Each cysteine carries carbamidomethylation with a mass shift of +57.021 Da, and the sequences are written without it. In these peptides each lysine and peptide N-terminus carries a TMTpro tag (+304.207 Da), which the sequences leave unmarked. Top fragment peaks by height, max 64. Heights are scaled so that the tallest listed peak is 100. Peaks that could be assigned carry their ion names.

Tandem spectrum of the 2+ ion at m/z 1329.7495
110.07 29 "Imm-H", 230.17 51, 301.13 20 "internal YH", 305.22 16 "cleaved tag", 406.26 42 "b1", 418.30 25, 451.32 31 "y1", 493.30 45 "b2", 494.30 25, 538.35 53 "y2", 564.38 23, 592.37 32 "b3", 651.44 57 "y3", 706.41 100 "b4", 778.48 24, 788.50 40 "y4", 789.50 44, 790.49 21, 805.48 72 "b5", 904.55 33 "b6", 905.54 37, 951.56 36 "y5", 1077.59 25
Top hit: TSVNVVGDSFGAGIVYHLSK, probability 99%
Theoretical neutral mass: 2657.4674 Da
Matched intensity: 69%
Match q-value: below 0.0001
Precursor neutral mass: 2657.484 Da

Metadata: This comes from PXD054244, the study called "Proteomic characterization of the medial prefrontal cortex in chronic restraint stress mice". This sample is of Mus musculus origin. Conditions of this sample: material: medial prefrontal cortex. Digestion enzyme: trypsin. Spectra from Orbitrap Fusion Lumos.